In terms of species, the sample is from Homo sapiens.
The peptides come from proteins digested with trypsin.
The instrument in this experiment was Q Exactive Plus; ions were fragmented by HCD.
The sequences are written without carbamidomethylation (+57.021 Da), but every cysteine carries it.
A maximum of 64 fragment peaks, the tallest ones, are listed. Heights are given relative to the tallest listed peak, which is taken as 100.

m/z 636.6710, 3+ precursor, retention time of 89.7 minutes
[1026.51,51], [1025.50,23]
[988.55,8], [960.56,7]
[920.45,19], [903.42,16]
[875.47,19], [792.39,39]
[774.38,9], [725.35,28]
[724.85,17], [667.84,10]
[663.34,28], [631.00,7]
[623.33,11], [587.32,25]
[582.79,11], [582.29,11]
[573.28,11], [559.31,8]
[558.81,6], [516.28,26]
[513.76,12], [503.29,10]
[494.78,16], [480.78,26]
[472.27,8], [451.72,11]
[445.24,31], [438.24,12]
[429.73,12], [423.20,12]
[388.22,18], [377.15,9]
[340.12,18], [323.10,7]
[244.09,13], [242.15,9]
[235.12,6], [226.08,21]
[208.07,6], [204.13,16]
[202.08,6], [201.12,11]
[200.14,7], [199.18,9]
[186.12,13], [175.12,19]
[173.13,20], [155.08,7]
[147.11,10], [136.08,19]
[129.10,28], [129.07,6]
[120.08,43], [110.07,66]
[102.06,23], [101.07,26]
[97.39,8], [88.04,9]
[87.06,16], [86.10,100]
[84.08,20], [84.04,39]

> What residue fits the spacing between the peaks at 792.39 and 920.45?
Gap 128.06: glutamine (Q), residue mass 128.06.

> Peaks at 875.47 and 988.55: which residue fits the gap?
The residue matching the gap of 113.08 is leucine or isoleucine (L/I), residue mass 113.08.

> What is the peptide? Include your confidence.
KRELFSNLQEFAGPSGK
Assignment confidence: secure, 99%
Other contenders: none

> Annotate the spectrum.
Imm-E-H2O = 84.04 | Imm-K-NH3 = 84.08 | Imm-L/I = 86.10 | Imm-N = 87.06 | Imm-Q = 101.07 | Imm-E = 102.06 | Imm-F = 120.08 | y1-H2O = 129.10 | y1 = 147.11 | y2-H2O = 186.12 | y2 = 204.13 | y4 = 388.22 | b7-NH3++ = 429.73 | b7++ = 438.24 | y5 = 445.24 | y9-H2O++ = 451.72 | b8++ = 494.78 | y6 = 516.28 | b9++ = 558.81 | b9++ 13C = 559.31 | b10++ = 623.33 | precursor-NH3+++ = 631.00 | y7 = 663.34 | y8-H2O = 774.38 | y8 = 792.39 | b7 = 875.47 | y9-NH3 = 903.42 | y9 = 920.45 | a8 = 960.56 | b8 = 988.55